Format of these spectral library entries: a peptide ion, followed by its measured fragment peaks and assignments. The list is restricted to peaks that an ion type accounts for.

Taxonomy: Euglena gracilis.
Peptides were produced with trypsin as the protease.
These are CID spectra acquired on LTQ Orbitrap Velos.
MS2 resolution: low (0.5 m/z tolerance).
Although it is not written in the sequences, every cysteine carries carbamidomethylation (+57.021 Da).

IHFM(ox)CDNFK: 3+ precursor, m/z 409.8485
(523.32, 100%) [y4+]
(489.39, 98%) [y7++]
(683.33, 91%) [y5+]
(251.21, 69%) [b2+]
(545.33, 56%) [b4+]
(342.30, 54%) [y5++]
(273.26, 52%) [b4++]
(557.97, 41%) [y8++]
(294.24, 36%) [y2+]
(353.03, 32%) [b5++]
(684.35, 30%) [y5+ 13C]
(468.03, 28%) [b7++]
(524.48, 27%) [y4+ 13C]
(541.50, 27%) [b8++]
(380.24, 20%) [b3-H2O+]
(546.27, 14%) [b4+ 13C]
(147.16, 12%) [y1+]
Reliability: 0.99

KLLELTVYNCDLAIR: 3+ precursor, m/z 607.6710
(797.59, 100%) [b7+]
(512.95, 89%) [y8++]
(747.40, 60%) [y6+]
(472.41, 51%) [y4+]
(861.47, 50%) [y7+]
(359.24, 44%) [y3+]
(798.60, 38%) [b7+ 13C]
(431.35, 36%) [y7++]
(680.44, 29%) [b6-H2O+]
(675.60, 29%) [b11++]
(767.62, 22%) [b13++]
(862.46, 22%) [y7+ 13C]
(748.42, 21%) [y6+ 13C]
(960.74, 19%) [b8+]
(1024.66, 19%) [y8+]
(562.49, 18%) [y9++]
(815.17, 17%) [b14-H2O++]
(824.21, 16%) [b14++]
(698.58, 16%) [b6+]
(579.51, 16%) [b5-H2O+]
(617.90, 15%) [b10++]
(374.30, 14%) [y6++]
(669.55, 13%) [y11++]
(288.31, 12%) [y2+]
(758.58, 12%) [b13-H2O++]
(961.66, 11%) [b8+ 13C]
(484.45, 10%) [b4+]
(731.84, 10%) [b12++]
(779.60, 10%) [b7-H2O+]
(1074.74, 9%) [b9+]
(666.58, 9%) [b11-H2O++]
(466.32, 8%) [b4-H2O+]
(473.42, 8%) [y4+ 13C]
(553.57, 8%) [y9-H2O++]
Reliability: 0.99